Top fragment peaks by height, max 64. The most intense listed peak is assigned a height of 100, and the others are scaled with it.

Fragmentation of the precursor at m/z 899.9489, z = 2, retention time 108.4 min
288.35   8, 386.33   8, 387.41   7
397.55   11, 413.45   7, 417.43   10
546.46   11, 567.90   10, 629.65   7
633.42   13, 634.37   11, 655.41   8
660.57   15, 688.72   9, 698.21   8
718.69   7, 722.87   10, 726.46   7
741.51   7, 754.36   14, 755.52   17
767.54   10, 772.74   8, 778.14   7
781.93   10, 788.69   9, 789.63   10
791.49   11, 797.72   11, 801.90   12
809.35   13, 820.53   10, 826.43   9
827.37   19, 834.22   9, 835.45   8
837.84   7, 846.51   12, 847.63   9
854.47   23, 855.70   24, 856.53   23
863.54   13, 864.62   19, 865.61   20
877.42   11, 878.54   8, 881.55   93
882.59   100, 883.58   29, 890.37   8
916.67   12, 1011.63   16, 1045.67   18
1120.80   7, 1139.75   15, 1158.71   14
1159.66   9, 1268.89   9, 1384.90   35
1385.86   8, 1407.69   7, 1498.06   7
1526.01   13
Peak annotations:
mz,ion
660.57,y_5
788.69,y_6 +Q
916.67,y_7 +Q
1045.67,y_8 +E
1158.71,y_9 +L
1384.90,y_11 +PE
1498.06,y_12 +L
1011.63,b_9
1139.75,b_10 +Q
386.33,y_3-17
397.55,b_4-18
865.61,b_8-18
726.46,a_7
1159.66,y_9 M+1
1385.86,y_11 M+1
Leading candidate: TLSLPELEQQQEQQQ
Probability correct: 0.99
PTMs: none | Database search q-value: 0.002 | Source protein: Apolipoprotein A-IV (APOA4, P06727) | Position in protein: 367-381 | Protein's organism: Homo sapiens | Measured neutral mass: 1797.883 Da

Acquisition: In terms of species, the sample is from Homo sapiens. The sample: material: carotid atherosclerotic plaque tissue; clinical group: carotid atherosclerosis; method: SDS-PAGE in-gel tryptic digest, label-free LC-MS/MS; fraction: gel band 14. The proteins underwent trypsin digestion. Acquired with CID fragmentation. MS2 resolution: low (0.5 m/z tolerance).